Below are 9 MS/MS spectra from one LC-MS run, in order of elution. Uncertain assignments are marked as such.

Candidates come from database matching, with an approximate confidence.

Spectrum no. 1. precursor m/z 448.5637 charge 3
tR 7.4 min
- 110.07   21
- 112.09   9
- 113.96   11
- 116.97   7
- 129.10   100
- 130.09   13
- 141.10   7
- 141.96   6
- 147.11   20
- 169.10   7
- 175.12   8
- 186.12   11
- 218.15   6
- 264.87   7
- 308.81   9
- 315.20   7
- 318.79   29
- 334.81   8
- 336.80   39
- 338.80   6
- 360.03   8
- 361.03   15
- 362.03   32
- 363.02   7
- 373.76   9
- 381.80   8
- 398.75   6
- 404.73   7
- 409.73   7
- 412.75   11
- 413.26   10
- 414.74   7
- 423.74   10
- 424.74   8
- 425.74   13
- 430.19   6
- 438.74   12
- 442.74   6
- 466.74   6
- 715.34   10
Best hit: GKADAGKDGNNPAK isolated at M+1
ID confidence: 90%
Mods: none
Backbone bonds with an ion: 5 of 13
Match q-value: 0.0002
Annotated peaks:
- 110.07   21 "none"
- 112.09   9 "none"
- 113.96   11 "none"
- 116.97   7 "none"
- 129.10   100 "y1-H2O+"
- 130.09   13 "y1-NH3+"
- 141.10   7 "none"
- 141.96   6 "none"
- 147.11   20 "y1+"
- 169.10   7 "b2-NH3+"
- 175.12   8 "none"
- 186.12   11 "b2+"
- 218.15   6 "y2+"
- 264.87   7 "none"
- 308.81   9 "none"
- 315.20   7 "y3+"
- 318.79   29 "none"
- 334.81   8 "none"
- 336.80   39 "none"
- 338.80   6 "none"
- 360.03   8 "none"
- 361.03   15 "none"
- 362.03   32 "none"
- 363.02   7 "none"
- 373.76   9 "none"
- 381.80   8 "none"
- 398.75   6 "none"
- 404.73   7 "none"
- 409.73   7 "none"
- 412.75   11 "none"
- 413.26   10 "none"
- 414.74   7 "none"
- 423.74   10 "none"
- 424.74   8 "none"
- 425.74   13 "none"
- 430.19   6 "none"
- 438.74   12 "none"
- 442.74   6 "none"
- 466.74   6 "none"
- 715.34   10 "y7+"

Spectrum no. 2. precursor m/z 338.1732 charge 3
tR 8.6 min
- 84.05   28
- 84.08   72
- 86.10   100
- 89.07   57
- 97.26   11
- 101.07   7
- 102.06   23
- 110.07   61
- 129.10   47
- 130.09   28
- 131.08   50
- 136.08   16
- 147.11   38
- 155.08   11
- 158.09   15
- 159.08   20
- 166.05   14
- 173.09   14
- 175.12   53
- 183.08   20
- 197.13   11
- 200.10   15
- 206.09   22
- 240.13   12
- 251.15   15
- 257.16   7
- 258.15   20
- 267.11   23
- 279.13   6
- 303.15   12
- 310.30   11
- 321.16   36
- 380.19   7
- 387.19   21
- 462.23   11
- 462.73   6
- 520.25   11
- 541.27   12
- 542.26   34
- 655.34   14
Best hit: AQSALHEQ[Deamidated]K
ID confidence: 85%
Mods: deamidation on Q8
Mass error: -0.7 ppm
Backbone bonds with an ion: 4 of 8
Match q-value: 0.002
Annotated peaks:
- 84.05   28 "immonium E-H2O"
- 84.08   72 "immonium K-NH3"
- 86.10   100 "immonium L/I"
- 89.07   57 "none"
- 97.26   11 "none"
- 101.07   7 "immonium Q"
- 102.06   23 "immonium E"
- 110.07   61 "immonium H"
- 129.10   47 "y1-H2O+"
- 130.09   28 "y1-NH3+"
- 131.08   50 "none"
- 136.08   16 "none"
- 147.11   38 "y1+"
- 155.08   11 "none"
- 158.09   15 "none"
- 159.08   20 "none"
- 166.05   14 "none"
- 173.09   14 "none"
- 175.12   53 "none"
- 183.08   20 "b2-NH3+"
- 197.13   11 "none"
- 200.10   15 "b2+"
- 206.09   22 "none"
- 240.13   12 "none"
- 251.15   15 "none"
- 257.16   7 "none"
- 258.15   20 "y2-H2O+"
- 267.11   23 "none"
- 279.13   6 "none"
- 303.15   12 "none"
- 310.30   11 "none"
- 321.16   36 "none"
- 380.19   7 "int. LHE"
- 387.19   21 "y3-H2O+"
- 462.23   11 "y8-H2O++"
- 462.73   6 "y8-NH3++"
- 520.25   11 "none"
- 541.27   12 "none"
- 542.26   34 "y4+"
- 655.34   14 "y5+"

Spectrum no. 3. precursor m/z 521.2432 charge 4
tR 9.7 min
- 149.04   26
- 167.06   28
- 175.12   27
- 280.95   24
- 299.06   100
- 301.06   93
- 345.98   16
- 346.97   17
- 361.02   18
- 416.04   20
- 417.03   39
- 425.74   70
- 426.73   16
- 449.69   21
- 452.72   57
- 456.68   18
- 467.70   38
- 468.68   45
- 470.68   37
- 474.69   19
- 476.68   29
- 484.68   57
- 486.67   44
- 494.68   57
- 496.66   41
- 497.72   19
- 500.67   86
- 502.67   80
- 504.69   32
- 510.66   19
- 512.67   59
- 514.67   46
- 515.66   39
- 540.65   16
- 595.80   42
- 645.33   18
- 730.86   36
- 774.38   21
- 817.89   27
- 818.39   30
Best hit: EESTSSGNVSNRKDETNAR isolated at M+1
ID confidence: 90%
Mods: none
Backbone bonds with an ion: 6 of 18
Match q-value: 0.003
Annotated peaks:
- 149.04   26 "none"
- 167.06   28 "none"
- 175.12   27 "y1+"
- 280.95   24 "none"
- 299.06   100 "none"
- 301.06   93 "none"
- 345.98   16 "none"
- 346.97   17 "none"
- 361.02   18 "none"
- 416.04   20 "none"
- 417.03   39 "none"
- 425.74   70 "none"
- 426.73   16 "none"
- 449.69   21 "none"
- 452.72   57 "none"
- 456.68   18 "none"
- 467.70   38 "none"
- 468.68   45 "none"
- 470.68   37 "none"
- 474.69   19 "none"
- 476.68   29 "none"
- 484.68   57 "none"
- 486.67   44 "none"
- 494.68   57 "none"
- 496.66   41 "none"
- 497.72   19 "none"
- 500.67   86 "none"
- 502.67   80 "none"
- 504.69   32 "none"
- 510.66   19 "none"
- 512.67   59 "none"
- 514.67   46 "none"
- 515.66   39 "none"
- 540.65   16 "none"
- 595.80   42 "y10++"
- 645.33   18 "y11++"
- 730.86   36 "y13++"
- 774.38   21 "y14++"
- 817.89   27 "y15++"
- 818.39   30 "y15++ isotope"

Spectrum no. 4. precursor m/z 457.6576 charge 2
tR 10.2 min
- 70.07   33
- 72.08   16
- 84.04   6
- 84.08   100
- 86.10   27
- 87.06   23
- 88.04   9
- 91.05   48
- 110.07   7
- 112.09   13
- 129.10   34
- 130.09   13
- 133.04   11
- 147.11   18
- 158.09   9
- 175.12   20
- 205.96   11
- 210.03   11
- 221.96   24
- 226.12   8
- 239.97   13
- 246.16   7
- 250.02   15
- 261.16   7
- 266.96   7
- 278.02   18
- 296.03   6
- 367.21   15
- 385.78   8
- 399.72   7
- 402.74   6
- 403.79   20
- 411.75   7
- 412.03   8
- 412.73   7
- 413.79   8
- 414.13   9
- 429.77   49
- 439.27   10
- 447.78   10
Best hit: NDEELNK plus an iron(III) ion in place of three protons (+52.911 Da), site not determined
ID confidence: 40%
Annotated peaks:
- 70.07   33 "none"
- 72.08   16 "none"
- 84.04   6 "immonium E-H2O"
- 84.08   100 "immonium K-NH3"
- 86.10   27 "immonium L/I"
- 87.06   23 "a1+"
- 88.04   9 "immonium D"
- 91.05   48 "none"
- 110.07   7 "none"
- 112.09   13 "none"
- 129.10   34 "y1-H2O+"
- 130.09   13 "y1-NH3+"
- 133.04   11 "none"
- 147.11   18 "y1+"
- 158.09   9 "none"
- 175.12   20 "none"
- 205.96   11 "none"
- 210.03   11 "none"
- 221.96   24 "none"
- 226.12   8 "none"
- 239.97   13 "none"
- 246.16   7 "none"
- 250.02   15 "none"
- 261.16   7 "y2+"
- 266.96   7 "none"
- 278.02   18 "none"
- 296.03   6 "none"
- 367.21   15 "none"
- 385.78   8 "none"
- 399.72   7 "none"
- 402.74   6 "none"
- 403.79   20 "none"
- 411.75   7 "none"
- 412.03   8 "b3+"
- 412.73   7 "none"
- 413.79   8 "none"
- 414.13   9 "none"
- 429.77   49 "none"
- 439.27   10 "none"
- 447.78   10 "none"

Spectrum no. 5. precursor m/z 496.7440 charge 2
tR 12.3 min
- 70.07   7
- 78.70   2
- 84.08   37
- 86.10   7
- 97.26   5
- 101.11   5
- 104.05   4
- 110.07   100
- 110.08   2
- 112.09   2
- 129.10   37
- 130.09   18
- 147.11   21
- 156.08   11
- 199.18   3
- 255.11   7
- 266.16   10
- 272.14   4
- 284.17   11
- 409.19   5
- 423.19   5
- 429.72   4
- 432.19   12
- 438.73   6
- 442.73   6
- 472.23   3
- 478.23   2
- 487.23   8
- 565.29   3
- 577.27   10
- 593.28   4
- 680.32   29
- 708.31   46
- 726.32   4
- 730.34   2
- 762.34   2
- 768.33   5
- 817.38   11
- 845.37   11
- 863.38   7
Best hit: DRFTGMHK isolated at M+1
ID confidence: 99%
Mods: none
Backbone bonds with an ion: 6 of 7
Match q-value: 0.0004
Annotated peaks:
- 70.07   7 "none"
- 78.70   2 "none"
- 84.08   37 "immonium K-NH3"
- 86.10   7 "none"
- 97.26   5 "none"
- 101.11   5 "immonium K"
- 104.05   4 "immonium M"
- 110.07   100 "immonium H"
- 110.08   2 "none"
- 112.09   2 "immonium R-NH3"
- 129.10   37 "y1-H2O+"
- 130.09   18 "y1-NH3+"
- 147.11   21 "y1+"
- 156.08   11 "none"
- 199.18   3 "none"
- 255.11   7 "b2-NH3+"
- 266.16   10 "y2-H2O+"
- 272.14   4 "b2+"
- 284.17   11 "y2+"
- 409.19   5 "none"
- 423.19   5 "b7++"
- 429.72   4 "y7-H2O++"
- 432.19   12 "none"
- 438.73   6 "y7++"
- 442.73   6 "none"
- 472.23   3 "y4+"
- 478.23   2 "none"
- 487.23   8 "precursor-H2O++"
- 565.29   3 "none"
- 577.27   10 "b5+"
- 593.28   4 "none"
- 680.32   29 "a6+"
- 708.31   46 "b6+"
- 726.32   4 "none"
- 730.34   2 "none"
- 762.34   2 "none"
- 768.33   5 "none"
- 817.38   11 "a7+"
- 845.37   11 "b7+"
- 863.38   7 "none"

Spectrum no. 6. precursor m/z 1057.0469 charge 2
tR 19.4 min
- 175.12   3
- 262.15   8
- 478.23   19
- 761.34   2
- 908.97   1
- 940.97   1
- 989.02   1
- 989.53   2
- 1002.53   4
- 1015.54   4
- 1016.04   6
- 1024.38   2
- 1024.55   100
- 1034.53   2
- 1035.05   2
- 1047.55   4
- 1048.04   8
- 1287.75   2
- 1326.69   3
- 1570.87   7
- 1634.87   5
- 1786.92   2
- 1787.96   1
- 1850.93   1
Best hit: TLPGM[Oxidation]NRPIQVKPADSESR isolated at M+1
ID confidence: 70%
Close rivals: TLP[Oxidation]GMNRPIQVKPADSESR isolated at M+1 20%
The fragments leave the site open.
Annotated peaks, assuming the first:
- 175.12   3 "y1+"
- 262.15   8 "y2+"
- 478.23   19 "y4+"
- 761.34   2 "y7+"
- 908.97   1 "none"
- 940.97   1 "y17-NH3++"
- 989.02   1 "none"
- 989.53   2 "none"
- 1002.53   4 "none"
- 1015.54   4 "none"
- 1016.04   6 "none"
- 1024.38   2 "none"
- 1024.55   100 "precursor-CH4SO++"
- 1034.53   2 "none"
- 1035.05   2 "none"
- 1047.55   4 "none"
- 1048.04   8 "precursor-NH3++"
- 1287.75   2 "b12-CH4SO+"
- 1326.69   3 "y12+"
- 1570.87   7 "b15-CH4SO+"
- 1634.87   5 "b15+"
- 1786.92   2 "none"
- 1787.96   1 "none"
- 1850.93   1 "b17+"

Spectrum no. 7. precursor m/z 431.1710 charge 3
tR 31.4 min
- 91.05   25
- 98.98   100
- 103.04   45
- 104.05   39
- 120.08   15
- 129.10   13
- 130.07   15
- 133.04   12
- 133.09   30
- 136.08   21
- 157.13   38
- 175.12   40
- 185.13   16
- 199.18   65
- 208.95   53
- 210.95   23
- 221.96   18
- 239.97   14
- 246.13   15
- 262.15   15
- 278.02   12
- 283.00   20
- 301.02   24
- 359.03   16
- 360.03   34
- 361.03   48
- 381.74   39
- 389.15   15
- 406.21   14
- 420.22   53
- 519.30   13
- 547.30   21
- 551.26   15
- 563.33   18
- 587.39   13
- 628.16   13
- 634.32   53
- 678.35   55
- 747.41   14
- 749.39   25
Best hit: AM[Oxidation]LDQLMGTSR, carrying an iron(III) ion in place of three protons (+52.911 Da) at an undetermined site
ID confidence: 90%
Annotated peaks:
- 91.05   25 "none"
- 98.98   100 "none"
- 103.04   45 "none"
- 104.05   39 "immonium M"
- 120.08   15 "none"
- 129.10   13 "none"
- 130.07   15 "none"
- 133.04   12 "none"
- 133.09   30 "none"
- 136.08   21 "none"
- 157.13   38 "none"
- 175.12   40 "y1+"
- 185.13   16 "none"
- 199.18   65 "none"
- 208.95   53 "none"
- 210.95   23 "none"
- 221.96   18 "none"
- 239.97   14 "none"
- 246.13   15 "none"
- 262.15   15 "y2+"
- 278.02   12 "none"
- 283.00   20 "none"
- 301.02   24 "none"
- 359.03   16 "none"
- 360.03   34 "none"
- 361.03   48 "none"
- 381.74   39 "none"
- 389.15   15 "none"
- 406.21   14 "none"
- 420.22   53 "y4+"
- 519.30   13 "none"
- 547.30   21 "none"
- 551.26   15 "y5+"
- 563.33   18 "none"
- 587.39   13 "none"
- 628.16   13 "b5+"
- 634.32   53 "none"
- 678.35   55 "none"
- 747.41   14 "none"
- 749.39   25 "none"

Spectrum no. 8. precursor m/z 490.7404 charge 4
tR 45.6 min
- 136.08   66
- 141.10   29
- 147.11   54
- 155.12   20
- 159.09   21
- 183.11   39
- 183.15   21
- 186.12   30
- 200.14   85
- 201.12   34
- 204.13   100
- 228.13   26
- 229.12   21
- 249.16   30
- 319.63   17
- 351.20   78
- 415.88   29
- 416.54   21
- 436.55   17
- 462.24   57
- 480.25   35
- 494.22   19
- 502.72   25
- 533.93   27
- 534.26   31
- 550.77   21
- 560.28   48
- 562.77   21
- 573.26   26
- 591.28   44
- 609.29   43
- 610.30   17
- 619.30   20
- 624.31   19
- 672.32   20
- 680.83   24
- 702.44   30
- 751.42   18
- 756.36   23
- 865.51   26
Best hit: none found

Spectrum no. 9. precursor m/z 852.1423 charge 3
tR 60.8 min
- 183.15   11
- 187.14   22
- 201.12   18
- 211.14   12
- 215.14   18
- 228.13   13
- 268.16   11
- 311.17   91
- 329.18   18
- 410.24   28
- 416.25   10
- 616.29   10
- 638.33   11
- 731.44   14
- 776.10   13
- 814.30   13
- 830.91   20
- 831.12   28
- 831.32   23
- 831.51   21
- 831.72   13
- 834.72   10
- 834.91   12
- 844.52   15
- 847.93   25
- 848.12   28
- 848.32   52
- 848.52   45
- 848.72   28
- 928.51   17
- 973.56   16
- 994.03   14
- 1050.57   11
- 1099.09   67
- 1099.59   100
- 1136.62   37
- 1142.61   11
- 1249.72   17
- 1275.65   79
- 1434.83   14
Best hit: DLKPLFEEFGKIYELTVLKDR isolated at M+1
ID confidence: 90%
Mods: none
Backbone bonds with an ion: 9 of 20
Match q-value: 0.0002
Annotated peaks:
- 183.15   11 "none"
- 187.14   22 "none"
- 201.12   18 "a2+"
- 211.14   12 "none"
- 215.14   18 "none"
- 228.13   13 "none"
- 268.16   11 "none"
- 311.17   91 "none"
- 329.18   18 "none"
- 410.24   28 "none"
- 416.25   10 "none"
- 616.29   10 "none"
- 638.33   11 "none"
- 731.44   14 "y6+"
- 776.10   13 "none"
- 814.30   13 "none"
- 830.91   20 "none"
- 831.12   28 "none"
- 831.32   23 "none"
- 831.51   21 "none"
- 831.72   13 "none"
- 834.72   10 "none"
- 834.91   12 "none"
- 844.52   15 "y7+"
- 847.93   25 "none"
- 848.12   28 "none"
- 848.32   52 "none"
- 848.52   45 "none"
- 848.72   28 "none"
- 928.51   17 "none"
- 973.56   16 "y8+"
- 994.03   14 "y16++"
- 1050.57   11 "y17++"
- 1099.09   67 "y18++"
- 1099.59   100 "y18++ isotope"
- 1136.62   37 "y9+"
- 1142.61   11 "none"
- 1249.72   17 "y10+"
- 1275.65   79 "none"
- 1434.83   14 "y12+"

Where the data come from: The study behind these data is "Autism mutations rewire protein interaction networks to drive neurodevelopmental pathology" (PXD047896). The sample comes from Homo sapiens. The sample: method: Orbitrap Fusion Lumos, label-free. The proteins underwent trypsin digestion. The fragmentation method was HCD.